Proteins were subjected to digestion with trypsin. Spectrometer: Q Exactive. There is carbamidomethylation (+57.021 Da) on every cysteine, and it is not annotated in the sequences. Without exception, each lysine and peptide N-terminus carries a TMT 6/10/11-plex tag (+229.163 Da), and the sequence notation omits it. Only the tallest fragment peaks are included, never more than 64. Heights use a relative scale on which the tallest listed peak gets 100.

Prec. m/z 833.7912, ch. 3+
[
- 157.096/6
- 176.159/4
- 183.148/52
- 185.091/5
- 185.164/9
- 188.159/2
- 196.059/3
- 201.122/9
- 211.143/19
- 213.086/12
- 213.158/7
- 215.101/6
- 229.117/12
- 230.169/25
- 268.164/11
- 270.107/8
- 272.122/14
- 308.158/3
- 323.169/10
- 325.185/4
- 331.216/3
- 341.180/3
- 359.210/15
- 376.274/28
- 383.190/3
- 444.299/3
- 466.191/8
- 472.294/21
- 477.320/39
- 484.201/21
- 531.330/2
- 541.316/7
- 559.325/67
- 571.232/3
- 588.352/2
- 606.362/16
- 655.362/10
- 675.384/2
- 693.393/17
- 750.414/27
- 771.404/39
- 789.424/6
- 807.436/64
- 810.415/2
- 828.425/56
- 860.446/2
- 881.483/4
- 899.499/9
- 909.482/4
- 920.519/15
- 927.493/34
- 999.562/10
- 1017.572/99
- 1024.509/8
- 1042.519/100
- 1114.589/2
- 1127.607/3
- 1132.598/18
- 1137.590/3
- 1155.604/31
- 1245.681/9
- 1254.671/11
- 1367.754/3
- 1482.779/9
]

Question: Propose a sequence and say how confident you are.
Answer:
1) EISPDGVDLVLDPLGGSETK, high

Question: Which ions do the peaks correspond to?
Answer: 157.10 is int(GV), 183.15 is int(PL-CO), 185.09 is int(SP), 185.16 is int(LV-CO), 201.12 is int(IS), 211.14 is int(PL), 213.09 is int(PD), 213.16 is int(LV), 215.10 is int(VD), 229.12 is int(DL), 230.17 is cleaved tag, 268.16 is int(PLG), 270.11 is int(PDG), 272.12 is int(DGV), 325.19 is int(PLGG), 331.22 is a1, 359.21 is b1, 376.27 is y1, 383.19 is int(DPLG), 444.30 is a2, 472.29 is b2, 477.32 is y2, 484.20 is int(PDGVD), 531.33 is a3, 541.32 is b3-H2O, 559.33 is b3, 588.35 is y3-H2O, 606.36 is y3, 675.38 is y4-H2O, 693.39 is y4, 750.41 is y5, 771.40 is b5, 789.42 is y6-H2O, 807.44 is y6, 810.42 is b6-H2O, 828.43 is b6, 899.50 is a7, 909.48 is b7-H2O, 920.52 is y7, 927.49 is b7, 999.56 is y8-H2O, 1017.57 is y8, 1024.51 is b8-H2O, 1042.52 is b8, 1114.59 is y9-H2O, 1127.61 is a9, 1132.60 is y9, 1137.59 is b9-H2O, 1155.60 is b9, 1245.68 is y10, 1254.67 is b10, 1367.75 is b11, 1482.78 is b12

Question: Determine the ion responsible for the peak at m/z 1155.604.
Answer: At m/z 1155.604 the ion is b9, which denotes the first 9 residues (EISPDGVDL), charge 1+.

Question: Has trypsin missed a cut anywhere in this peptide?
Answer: Zero.

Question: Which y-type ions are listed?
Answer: y1, y2, y3, y4, y5, y6, y7, y8, y9 and y10.

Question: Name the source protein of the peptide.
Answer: Enoyl reductase (ER) domain-containing protein (NEMVEDRAFT_v1g86996, A7RMP3), residues 240 to 259.